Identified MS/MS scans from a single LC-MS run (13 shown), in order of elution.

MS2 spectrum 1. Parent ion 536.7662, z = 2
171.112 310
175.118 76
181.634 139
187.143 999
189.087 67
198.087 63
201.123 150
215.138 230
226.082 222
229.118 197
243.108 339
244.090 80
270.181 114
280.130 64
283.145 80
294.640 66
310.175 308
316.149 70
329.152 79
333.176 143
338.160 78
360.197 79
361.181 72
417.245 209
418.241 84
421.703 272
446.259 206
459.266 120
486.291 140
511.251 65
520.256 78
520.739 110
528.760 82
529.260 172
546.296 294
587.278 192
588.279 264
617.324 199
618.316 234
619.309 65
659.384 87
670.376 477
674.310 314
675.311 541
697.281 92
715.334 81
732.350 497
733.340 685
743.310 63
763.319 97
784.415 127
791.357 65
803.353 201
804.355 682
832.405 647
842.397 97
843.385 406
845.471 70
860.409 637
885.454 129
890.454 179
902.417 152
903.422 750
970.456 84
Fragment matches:
ion	m/z
b2	171.11
y1	175.12
b3	270.18
y3	361.18
y5	587.28
y6	674.31
y7	803.35
y8	902.42
Possible identities: {"AVVESPEGER": "90%"}

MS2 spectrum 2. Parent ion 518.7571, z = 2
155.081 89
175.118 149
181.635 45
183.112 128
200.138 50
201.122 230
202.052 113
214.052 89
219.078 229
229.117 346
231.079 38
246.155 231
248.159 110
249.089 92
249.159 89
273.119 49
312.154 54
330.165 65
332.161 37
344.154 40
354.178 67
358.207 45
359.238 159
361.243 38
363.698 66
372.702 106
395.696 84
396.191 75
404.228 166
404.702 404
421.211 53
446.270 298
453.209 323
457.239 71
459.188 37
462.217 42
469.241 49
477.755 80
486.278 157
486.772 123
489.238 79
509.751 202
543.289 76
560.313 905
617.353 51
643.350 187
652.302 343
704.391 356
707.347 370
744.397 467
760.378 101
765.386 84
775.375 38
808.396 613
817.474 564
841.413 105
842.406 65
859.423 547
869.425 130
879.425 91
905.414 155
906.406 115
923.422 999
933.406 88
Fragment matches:
ion	m/z
y1	175.12
a2	201.12
b2	229.12
int TM[Oxidation]-H2O	231.08
y2	246.16
int TM[Oxidation]	249.09
b3-H2O	312.15
b3	330.17
y6^2	354.18
y3	359.24
y7-CH4SO^2	372.70
y7-H2O^2	395.70
y7-NH3^2	396.19
y7^2	404.70
y4	446.27
y8-H2O^2	453.21
b4-H2O	459.19
y8^2	462.22
p-H2O^2	509.75
y5-NH3	543.29
y5	560.31
y6-CH4SO	643.35
y6	707.35
y7-CH4SO	744.40
y7	808.40
y8-CH4SO	859.42
y8-H2O	905.41
y8	923.42
Possible identities: {"IDTM[Oxidation]NSIAR": "99%"}

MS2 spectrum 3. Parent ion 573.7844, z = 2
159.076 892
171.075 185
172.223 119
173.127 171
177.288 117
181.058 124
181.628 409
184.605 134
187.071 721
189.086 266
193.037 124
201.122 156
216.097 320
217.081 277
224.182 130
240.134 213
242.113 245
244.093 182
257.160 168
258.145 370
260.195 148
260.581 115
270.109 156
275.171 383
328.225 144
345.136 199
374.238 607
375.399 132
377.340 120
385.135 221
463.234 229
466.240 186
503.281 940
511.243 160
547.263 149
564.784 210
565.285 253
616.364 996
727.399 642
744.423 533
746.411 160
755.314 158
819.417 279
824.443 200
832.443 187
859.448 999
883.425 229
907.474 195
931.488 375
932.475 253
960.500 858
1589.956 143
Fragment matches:
ion	m/z
a2	159.08
b2	187.07
int TD-CO	189.09
int DQ-CO	216.10
int TD	217.08
int DQ	244.09
y2-H2O	257.16
y2-NH3	258.15
b3-H2O	270.11
y2	275.17
y3	374.24
b4-H2O	385.14
y4	503.28
p-H2O^2	564.78
p-H2O^2+i	565.29
y5	616.36
y6-NH3	727.40
y6	744.42
b7-H2O	755.31
y7	859.45
y8	960.50
Possible identities: {"DATDQIEVQK": "99%"}

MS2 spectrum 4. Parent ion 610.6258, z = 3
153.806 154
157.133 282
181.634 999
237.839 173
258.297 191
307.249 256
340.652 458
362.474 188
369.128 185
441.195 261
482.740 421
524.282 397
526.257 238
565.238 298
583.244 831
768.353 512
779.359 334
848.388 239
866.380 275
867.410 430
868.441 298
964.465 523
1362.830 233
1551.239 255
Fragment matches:
ion	m/z
b7^2	340.65
int PVED	441.20
y9^2	482.74
y5	524.28
y10^2	526.26
b6-H2O	565.24
b6	583.24
y7	768.35
b8	779.36
b9-H2O	848.39
y8	867.41
y9	964.47
Possible identities: {"SGHETAPVSPVEDPLHAS": "90%"}

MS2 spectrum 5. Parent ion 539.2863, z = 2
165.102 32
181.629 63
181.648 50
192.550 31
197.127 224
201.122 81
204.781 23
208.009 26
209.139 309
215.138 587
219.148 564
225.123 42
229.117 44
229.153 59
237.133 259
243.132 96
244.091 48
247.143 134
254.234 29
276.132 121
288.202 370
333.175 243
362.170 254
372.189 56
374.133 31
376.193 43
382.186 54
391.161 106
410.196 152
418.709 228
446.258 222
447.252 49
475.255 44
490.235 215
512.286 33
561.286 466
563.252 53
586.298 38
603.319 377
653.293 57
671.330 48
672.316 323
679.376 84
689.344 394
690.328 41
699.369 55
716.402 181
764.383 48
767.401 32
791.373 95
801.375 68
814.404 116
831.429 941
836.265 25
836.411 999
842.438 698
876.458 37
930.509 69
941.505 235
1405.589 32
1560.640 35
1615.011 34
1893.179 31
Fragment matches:
ion	m/z
a2	219.15
b2	247.14
b3	362.17
y3	376.19
b4	475.26
y4	490.24
y5-NH3	586.30
y5	603.32
y6-NH3	699.37
y6	716.40
y7-NH3	814.40
y7	831.43
Possible identities: {"FVDIINSRN": "99%"}

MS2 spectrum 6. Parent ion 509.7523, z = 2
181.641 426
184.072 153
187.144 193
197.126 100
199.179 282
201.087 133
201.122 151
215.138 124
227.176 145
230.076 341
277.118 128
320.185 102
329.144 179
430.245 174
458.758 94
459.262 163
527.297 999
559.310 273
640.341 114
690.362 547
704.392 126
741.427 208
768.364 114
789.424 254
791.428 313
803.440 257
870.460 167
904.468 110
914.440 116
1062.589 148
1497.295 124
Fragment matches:
ion	m/z
b2	230.08
b3	329.14
y3	430.25
y4	527.30
y5	690.36
y6	789.42
y7	904.47
Possible identities: {"NDVYPPWK": "99%"}

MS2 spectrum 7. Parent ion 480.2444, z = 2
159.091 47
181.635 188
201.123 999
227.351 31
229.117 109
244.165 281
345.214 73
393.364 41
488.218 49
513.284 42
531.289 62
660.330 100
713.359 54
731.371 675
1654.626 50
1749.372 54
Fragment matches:
ion	m/z
immonium W	159.09
a2	201.12
b2	229.12
y2	244.17
y3	345.21
y4-H2O	513.28
y4	531.29
y5	660.33
y6-H2O	713.36
y6	731.37
Possible identities: {"DIAEWTPK": "99%"}

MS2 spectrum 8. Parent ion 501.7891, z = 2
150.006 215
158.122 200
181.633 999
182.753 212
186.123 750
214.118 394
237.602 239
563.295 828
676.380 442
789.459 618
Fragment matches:
ion	m/z
a2	186.12
b2	214.12
y5	563.30
y6	676.38
y7	789.46
Possible identities: {"NVLLPAYGR": "90%"}

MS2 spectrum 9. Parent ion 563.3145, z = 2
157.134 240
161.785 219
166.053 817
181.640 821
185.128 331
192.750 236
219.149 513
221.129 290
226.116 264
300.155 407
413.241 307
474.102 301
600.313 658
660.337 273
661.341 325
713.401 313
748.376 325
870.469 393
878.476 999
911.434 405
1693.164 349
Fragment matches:
ion	m/z
a2	157.13
b2	185.13
b3	300.16
b4	413.24
y5	600.31
y6	713.40
Possible identities: {"AIDILPEAQR": "85%"}

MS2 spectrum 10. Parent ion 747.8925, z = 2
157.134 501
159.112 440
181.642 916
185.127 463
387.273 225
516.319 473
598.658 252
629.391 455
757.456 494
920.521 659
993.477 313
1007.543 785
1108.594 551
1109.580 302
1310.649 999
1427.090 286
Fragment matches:
ion	m/z
a2	157.13
b2	185.13
y3	387.27
y4	516.32
y5	629.39
y6	757.46
y7	920.52
y8	1007.54
y9	1108.59
y11	1310.65
Possible identities: {"LASDTSYQLEIVR": "99%"}

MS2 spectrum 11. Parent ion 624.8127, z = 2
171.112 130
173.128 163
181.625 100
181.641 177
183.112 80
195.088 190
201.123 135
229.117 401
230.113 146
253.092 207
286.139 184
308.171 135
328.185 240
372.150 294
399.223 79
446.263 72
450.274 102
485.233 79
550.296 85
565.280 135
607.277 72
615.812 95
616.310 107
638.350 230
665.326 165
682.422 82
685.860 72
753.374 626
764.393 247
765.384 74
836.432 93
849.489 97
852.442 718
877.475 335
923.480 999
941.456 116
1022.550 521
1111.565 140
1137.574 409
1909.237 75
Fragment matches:
ion	m/z
b2	195.09
b3	308.17
int DVI	328.19
y3	372.15
y4	485.23
b5	550.30
b10^2	565.28
p-H2O^2	615.81
p-H2O^2+i	616.31
b6	665.33
b7	764.39
b8	877.48
y8	941.46
y10	1111.57
Possible identities: {"HGILEDVIHDT": "99%"}

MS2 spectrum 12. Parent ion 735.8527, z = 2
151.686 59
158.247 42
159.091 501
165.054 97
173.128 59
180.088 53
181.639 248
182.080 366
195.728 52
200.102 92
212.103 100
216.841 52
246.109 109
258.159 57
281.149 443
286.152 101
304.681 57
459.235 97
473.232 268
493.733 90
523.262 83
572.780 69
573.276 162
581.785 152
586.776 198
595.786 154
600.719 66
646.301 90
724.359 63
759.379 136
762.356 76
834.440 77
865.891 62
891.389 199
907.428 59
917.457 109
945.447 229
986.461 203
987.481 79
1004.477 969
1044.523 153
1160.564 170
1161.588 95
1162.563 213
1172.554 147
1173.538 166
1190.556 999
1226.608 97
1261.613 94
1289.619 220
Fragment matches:
ion	m/z
immonium W	159.09
y1	182.08
int PN	212.10
b3	246.11
int WV-CO	258.16
y2	281.15
int WV	286.15
y7^2	459.24
b10-H2O^2	493.73
b11-H2O^2	586.78
b11^2	595.79
b8	762.36
b9	891.39
y7	917.46
b10-H2O	986.46
b10	1004.48
a11	1162.56
b11-H2O	1172.55
b11-NH3	1173.54
b11	1190.56
b12	1289.62
Possible identities: {"SGTPNPHAELWVY": "99%"}

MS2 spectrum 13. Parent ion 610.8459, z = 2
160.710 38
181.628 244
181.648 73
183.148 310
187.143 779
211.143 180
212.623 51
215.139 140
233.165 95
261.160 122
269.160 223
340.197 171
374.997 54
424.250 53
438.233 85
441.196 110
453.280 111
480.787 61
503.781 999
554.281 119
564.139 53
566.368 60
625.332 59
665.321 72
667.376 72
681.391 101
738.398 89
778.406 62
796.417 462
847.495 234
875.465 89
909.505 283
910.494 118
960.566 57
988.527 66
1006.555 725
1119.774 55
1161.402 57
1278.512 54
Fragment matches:
ion	m/z
int LP-CO	183.15
a2	187.14
int LP	211.14
b2	215.14
y2	269.16
y3	340.20
int PLDD	441.20
y4	453.28
y9^2	503.78
int PLDDL	554.28
y5	566.37
y6	681.39
y7-H2O	778.41
y7	796.42
y8	909.51
y9	1006.56
Possible identities: {"TLPLDDLIAHL": "99%"}

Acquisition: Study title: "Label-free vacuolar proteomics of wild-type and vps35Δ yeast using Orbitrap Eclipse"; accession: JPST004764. The origin of the sample is Saccharomyces cerevisiae. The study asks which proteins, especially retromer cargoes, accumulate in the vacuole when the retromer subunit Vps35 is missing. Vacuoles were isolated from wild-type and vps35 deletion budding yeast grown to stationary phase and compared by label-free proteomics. Vacuole isolation from stationary-phase cells; digestion with the Preomics iST kit; label-free DDA on an Orbitrap Eclipse with FAIMS (-45/-65 V); Proteome Discoverer search against UniProt yeast, 1% FDR. Sample conditions: strain: BY4741; material: isolated vacuoles; genotype: wild type; time: stationary phase. The proteins underwent trypsin digestion. Instrument: Orbitrap Eclipse (fragmentation by HCD).